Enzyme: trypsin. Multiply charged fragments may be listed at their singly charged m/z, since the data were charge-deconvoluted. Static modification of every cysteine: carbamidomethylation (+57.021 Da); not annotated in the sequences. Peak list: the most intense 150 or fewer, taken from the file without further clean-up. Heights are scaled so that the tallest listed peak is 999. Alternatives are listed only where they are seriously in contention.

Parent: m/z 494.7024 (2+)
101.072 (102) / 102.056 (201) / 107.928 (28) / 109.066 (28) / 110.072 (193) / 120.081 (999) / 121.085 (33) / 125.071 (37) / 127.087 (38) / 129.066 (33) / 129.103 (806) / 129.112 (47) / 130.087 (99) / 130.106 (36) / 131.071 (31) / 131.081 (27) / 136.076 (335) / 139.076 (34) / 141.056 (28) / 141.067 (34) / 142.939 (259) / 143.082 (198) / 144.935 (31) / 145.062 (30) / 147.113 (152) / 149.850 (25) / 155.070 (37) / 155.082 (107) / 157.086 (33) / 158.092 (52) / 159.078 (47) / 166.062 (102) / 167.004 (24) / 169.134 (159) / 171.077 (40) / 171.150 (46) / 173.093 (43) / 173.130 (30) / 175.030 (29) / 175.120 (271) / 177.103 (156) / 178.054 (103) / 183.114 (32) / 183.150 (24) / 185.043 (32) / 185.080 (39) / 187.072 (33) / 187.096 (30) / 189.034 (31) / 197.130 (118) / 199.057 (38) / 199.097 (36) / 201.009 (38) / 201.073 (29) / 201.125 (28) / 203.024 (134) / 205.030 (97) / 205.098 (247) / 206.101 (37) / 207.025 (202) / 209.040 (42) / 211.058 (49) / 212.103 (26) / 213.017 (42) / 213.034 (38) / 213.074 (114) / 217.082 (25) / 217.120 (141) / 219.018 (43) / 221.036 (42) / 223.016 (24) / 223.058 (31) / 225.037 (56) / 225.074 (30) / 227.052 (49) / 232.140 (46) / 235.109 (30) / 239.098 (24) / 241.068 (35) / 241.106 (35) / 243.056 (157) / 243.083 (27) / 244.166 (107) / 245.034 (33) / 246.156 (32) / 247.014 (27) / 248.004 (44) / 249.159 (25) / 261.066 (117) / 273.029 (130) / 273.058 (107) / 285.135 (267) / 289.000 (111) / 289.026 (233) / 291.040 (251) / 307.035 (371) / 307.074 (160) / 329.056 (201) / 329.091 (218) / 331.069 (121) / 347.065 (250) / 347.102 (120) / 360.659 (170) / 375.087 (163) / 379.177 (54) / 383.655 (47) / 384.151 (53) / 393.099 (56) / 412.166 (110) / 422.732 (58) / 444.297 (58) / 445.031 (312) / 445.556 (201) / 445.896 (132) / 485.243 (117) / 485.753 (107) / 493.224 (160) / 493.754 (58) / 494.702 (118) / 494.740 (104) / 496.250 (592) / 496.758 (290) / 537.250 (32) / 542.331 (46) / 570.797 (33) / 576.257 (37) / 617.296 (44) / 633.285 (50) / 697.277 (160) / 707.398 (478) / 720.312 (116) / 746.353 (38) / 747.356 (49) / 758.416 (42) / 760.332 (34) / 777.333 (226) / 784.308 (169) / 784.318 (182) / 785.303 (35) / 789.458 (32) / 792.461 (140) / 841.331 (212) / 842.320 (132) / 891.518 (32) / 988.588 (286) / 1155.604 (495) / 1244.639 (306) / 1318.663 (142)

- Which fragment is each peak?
  y1+ (175.120), y2+ (232.140), y3+ (379.177), y6+ (697.277), y7+ (784.308), y8+ (841.331), b2+ (205.098), y1-NH3+ (158.092), y5-CH4SO+ (576.257), y7-CH4SO+ (720.312), y7-H2O++ (383.655), y8-CH4SO+ (777.333), y8-H2O++ (412.166), a2+ (177.103), precursor++ (494.702), imm F (120.081), imm R (129.112), imm F M+1 (121.085), b2+ M+1 (206.101)

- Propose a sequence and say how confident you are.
  FGSGM(ox)NM(ox)GR
Reliability: 0.99

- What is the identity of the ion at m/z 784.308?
  m/z 784.308 represents y7+, namely the last 7 residues (SGMNMGR), charge 1+.

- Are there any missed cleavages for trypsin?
  Zero missed sites.

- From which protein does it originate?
  Heterogeneous nuclear ribonucleoprotein M (HNRNPM, P52272, Homo sapiens), residues 363 to 371; number of other genes with the same peptide: 1.